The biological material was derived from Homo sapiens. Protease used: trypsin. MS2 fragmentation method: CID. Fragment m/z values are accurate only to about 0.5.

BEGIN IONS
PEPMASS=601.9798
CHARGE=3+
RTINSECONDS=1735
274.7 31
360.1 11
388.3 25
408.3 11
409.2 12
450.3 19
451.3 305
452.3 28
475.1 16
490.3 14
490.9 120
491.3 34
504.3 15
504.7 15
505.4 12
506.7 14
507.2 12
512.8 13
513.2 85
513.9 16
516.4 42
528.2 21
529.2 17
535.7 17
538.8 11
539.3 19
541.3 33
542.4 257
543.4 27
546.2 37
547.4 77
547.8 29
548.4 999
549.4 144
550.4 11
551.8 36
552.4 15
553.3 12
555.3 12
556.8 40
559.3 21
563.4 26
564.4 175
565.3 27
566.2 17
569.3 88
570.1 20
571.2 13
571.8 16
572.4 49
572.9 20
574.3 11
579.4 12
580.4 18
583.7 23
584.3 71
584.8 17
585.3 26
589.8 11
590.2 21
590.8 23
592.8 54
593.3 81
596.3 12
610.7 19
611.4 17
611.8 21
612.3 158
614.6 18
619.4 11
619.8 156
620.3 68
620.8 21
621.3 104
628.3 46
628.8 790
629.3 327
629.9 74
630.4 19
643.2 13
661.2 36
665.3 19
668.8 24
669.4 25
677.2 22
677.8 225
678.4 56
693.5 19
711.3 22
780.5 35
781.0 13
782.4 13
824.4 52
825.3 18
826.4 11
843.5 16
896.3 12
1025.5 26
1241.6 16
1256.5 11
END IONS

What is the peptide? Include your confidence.
DEDDADYK[+304.2071]PK[+304.2071]
Confidence: 0.99

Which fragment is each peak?
274.7 [y2 2+] | 451.3 [y1] | 452.3 [y1 isotope] | 490.9 [y3 2+] | 528.2 [b5-H2O] | 546.2 [b5] | 548.4 [y2] | 549.4 [y2 isotope] | 572.4 [y4 2+] | 619.8 [b8-H2O 2+] | 621.3 [y5-H2O 2+ or y5-NH3 2+] | 628.8 [b8 2+] | 661.2 [b6] | 677.8 [b9 2+] | 780.5 [y8 2+] | 824.4 [b7] | 825.3 [b7 isotope]

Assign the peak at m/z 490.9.
m/z 490.9 corresponds to y3 2+, i.e. the last 3 residues (KPK), charge 2+.

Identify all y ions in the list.
y1, y2, y3, y4 and y8.

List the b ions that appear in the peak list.
b5, b6, b7, b8 and b9.